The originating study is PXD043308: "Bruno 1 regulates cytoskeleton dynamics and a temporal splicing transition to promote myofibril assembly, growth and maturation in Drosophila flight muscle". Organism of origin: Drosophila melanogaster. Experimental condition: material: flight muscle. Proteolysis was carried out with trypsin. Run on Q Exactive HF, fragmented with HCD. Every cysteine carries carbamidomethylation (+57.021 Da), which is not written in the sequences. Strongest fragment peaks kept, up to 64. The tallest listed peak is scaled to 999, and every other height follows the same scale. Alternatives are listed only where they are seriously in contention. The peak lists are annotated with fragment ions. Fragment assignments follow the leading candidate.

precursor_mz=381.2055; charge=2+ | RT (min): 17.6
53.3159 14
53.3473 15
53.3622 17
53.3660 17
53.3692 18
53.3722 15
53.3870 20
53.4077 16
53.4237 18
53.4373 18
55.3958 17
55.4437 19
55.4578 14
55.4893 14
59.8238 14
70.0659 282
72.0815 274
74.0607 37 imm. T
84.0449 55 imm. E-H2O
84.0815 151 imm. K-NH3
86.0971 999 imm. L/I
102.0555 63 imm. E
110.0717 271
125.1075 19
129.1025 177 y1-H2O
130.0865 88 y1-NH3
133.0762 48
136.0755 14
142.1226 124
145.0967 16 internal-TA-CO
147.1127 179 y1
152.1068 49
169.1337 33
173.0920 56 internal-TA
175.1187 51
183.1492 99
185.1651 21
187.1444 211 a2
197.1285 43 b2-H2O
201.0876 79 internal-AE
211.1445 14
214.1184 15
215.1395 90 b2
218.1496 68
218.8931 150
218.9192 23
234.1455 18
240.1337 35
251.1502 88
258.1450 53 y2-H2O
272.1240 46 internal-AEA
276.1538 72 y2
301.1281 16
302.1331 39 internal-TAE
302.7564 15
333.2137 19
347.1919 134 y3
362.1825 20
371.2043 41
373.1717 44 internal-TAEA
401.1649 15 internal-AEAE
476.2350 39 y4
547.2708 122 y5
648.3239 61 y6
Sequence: LTAEAEK (99%)
Mods: none
Theoretical neutral mass: 760.3967 Da
Error: -0.3 ppm
Bond coverage: 6 of 6
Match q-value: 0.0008
Protein: Uncharacterized protein CG45076 (CG45076, C0HK92)
Protein positions: 356-362